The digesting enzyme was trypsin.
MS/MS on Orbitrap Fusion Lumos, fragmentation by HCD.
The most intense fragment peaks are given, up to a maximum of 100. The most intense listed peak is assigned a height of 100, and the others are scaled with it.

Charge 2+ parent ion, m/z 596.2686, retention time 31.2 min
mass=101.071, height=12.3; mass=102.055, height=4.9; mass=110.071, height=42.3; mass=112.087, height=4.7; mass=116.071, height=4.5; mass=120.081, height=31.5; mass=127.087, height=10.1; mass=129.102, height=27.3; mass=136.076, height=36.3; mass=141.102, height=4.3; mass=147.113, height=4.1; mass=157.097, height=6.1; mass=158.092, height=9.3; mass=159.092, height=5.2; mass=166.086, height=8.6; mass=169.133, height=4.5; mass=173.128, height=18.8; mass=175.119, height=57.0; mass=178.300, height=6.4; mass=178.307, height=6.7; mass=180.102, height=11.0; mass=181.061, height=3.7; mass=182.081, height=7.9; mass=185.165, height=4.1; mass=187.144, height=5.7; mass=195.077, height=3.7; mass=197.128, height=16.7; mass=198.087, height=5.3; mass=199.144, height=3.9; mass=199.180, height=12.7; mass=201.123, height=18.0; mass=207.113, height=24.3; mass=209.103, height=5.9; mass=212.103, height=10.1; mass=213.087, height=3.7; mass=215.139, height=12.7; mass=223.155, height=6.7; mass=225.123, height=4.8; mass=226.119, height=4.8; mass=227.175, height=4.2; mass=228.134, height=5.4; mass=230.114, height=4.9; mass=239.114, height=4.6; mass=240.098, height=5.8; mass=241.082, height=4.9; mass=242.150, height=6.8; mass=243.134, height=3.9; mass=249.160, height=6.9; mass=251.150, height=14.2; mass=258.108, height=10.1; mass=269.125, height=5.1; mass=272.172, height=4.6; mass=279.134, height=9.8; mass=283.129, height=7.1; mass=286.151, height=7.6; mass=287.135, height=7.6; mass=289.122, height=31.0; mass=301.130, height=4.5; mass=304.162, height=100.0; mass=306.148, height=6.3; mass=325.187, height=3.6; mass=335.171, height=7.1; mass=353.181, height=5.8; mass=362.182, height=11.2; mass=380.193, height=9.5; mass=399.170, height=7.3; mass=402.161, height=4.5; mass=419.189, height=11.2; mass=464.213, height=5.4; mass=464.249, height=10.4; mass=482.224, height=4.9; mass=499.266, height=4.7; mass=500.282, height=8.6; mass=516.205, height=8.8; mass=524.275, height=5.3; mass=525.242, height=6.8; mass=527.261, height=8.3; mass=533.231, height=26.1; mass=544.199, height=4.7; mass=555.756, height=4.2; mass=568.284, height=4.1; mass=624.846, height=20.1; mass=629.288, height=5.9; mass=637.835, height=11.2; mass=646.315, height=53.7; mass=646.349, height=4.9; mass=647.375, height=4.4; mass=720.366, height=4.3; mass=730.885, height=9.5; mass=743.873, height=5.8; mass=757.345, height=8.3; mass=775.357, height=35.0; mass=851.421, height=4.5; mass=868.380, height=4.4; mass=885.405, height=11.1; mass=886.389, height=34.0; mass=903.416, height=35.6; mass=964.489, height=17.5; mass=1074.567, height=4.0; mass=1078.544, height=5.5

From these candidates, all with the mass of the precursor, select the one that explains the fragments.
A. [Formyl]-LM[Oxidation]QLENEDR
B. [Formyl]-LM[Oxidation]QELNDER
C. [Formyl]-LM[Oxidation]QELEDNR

Candidate B: [Formyl]-LM[Oxidation]QELNDER. Ion types: b and y; matched: 6 for A, 8 for B and 6 for C.

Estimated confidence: high, 90%
Peak annotations: 101.07 (Q immonium); 102.06 (E immonium); 112.09 (R-NH3 immonium); 158.09 (y(1)-NH3+); 175.12 (y(1)+); 225.12 (b(2)-CH4SO+); 286.15 (y(2)-H2O+); 287.14 (y(2)-NH3+); 289.12 (b(2)+); 304.16 (y(2)+); 353.18 (b(3)-CH4SO+); 399.17 (b(3)-H2O+); 402.16 (y(3)-NH3+); 419.19 (y(3)+); 482.22 (b(4)-CH4SO+); 516.21 (y(4)-NH3+); 533.23 (y(4)+); 629.29 (y(5)-NH3+); 646.32 (y(5)+); 757.35 (y(6)-H2O+); 775.36 (y(6)+); 885.41 (y(7)-H2O+); 886.39 (y(7)-NH3+); 903.42 (y(7)+)